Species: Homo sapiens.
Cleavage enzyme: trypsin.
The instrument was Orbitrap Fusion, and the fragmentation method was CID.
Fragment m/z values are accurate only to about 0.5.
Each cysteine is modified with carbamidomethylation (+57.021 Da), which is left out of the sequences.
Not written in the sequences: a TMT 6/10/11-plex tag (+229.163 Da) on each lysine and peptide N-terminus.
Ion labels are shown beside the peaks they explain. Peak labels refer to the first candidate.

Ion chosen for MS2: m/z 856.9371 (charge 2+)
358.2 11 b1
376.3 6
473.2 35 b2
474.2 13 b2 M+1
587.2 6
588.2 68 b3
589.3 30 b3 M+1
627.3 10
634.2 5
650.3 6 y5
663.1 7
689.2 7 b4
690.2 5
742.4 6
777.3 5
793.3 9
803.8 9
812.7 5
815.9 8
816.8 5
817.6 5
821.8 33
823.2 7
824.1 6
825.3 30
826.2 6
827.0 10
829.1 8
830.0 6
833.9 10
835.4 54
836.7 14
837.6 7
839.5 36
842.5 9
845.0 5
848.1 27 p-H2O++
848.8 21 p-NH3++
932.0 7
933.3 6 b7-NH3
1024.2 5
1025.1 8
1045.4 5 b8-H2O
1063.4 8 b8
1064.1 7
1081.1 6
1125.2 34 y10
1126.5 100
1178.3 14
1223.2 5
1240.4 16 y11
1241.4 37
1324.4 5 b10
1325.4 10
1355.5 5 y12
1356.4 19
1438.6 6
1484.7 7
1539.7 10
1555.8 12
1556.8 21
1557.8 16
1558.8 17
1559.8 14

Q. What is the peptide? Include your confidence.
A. QDDTSSSINFLTR 0.99